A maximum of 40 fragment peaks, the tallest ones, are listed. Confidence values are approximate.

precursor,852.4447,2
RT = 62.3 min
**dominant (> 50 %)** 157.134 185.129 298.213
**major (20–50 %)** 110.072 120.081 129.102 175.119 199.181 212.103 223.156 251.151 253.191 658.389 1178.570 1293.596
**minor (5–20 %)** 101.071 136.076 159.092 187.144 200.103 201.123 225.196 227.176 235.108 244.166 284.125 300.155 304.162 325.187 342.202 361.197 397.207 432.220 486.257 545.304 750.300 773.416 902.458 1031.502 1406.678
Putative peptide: ALLLDFEEDLLQER (99%)
Modifications: none
Theoretical neutral mass: 1702.8778 Da
Error: -1.7 ppm
Explained intensity: 61%
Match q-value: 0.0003
Observed mass: 1702.875 Da
Identified fragments: {"101.07": "imm(Q)", "120.08": "imm(F)", "157.13": "a2", "175.12": "y1", "185.13": "b2", "199.18": "internal LL-CO", "227.18": "internal LL", "298.21": "b3", "304.16": "y2", "342.20": "internal LLD", "432.22": "y3", "545.30": "y4", "658.39": "y5", "773.42": "y6", "902.46": "y7", "1031.50": "y8", "1178.57": "y9", "1293.60": "y10", "1406.68": "y11"}

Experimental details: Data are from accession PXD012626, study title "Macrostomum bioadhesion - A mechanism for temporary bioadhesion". The analysed material came from Macrostomum lignano. Proteolysis: trypsin. Data were collected with HCD fragmentation on Q Exactive.